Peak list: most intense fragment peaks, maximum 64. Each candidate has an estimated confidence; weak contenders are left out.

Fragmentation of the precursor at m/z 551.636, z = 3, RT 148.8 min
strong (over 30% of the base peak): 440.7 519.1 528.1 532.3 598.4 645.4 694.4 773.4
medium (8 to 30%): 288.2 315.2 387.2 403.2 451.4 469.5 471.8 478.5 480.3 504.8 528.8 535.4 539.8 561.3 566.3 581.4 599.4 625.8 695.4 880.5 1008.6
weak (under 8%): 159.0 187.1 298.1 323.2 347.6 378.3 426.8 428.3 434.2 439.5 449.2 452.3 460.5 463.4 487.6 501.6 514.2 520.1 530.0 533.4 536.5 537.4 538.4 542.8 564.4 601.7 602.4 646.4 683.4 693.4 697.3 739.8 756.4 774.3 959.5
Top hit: [+304.2071]-EFLWQLEDIR
Assignment confidence: 0.99
Modified residues: a TMTpro tag on the N-terminus
Formula: C71[13C]7H118N16[15N]2O21
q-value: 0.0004
Protein's organism: Homo sapiens
Residues whose order the peaks leave open: I9-R10
Peak identities: y2 = 288.2 | y3 = 403.2 | y4 = 532.3 | y5 = 645.4 | y5++ = 323.2 | y6 = 773.4 | y6++ = 387.2 | y7 = 959.5 | y7++ = 480.3 | b1 = 434.2 | b2 = 581.4 | b3 = 694.4 | b4 = 880.5 | b4++ = 440.7 | b5 = 1008.6 | b5++ = 504.8 | b6++ = 561.3 | b7++ = 625.8 | b8++ = 683.4 | y6-NH3 = 756.4 | immonium W = 159.0 | y4 iso1 = 533.4 | y5 iso1 = 646.4 | b3 iso1 = 695.4 | y6 iso1 = 774.3

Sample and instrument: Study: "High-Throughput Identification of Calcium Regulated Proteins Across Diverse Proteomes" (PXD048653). Taxonomy: Homo sapiens. Experimental condition: strain: HEK293T; material: cell lysate, soluble fraction after heating; treatment: thermal gradient 42-62 °C (PISA); fraction: 3. Proteins were subjected to digestion with trypsin. Fragmentation by CID; spectra measured on Orbitrap Eclipse. Fragment tolerance: 0.5 m/z.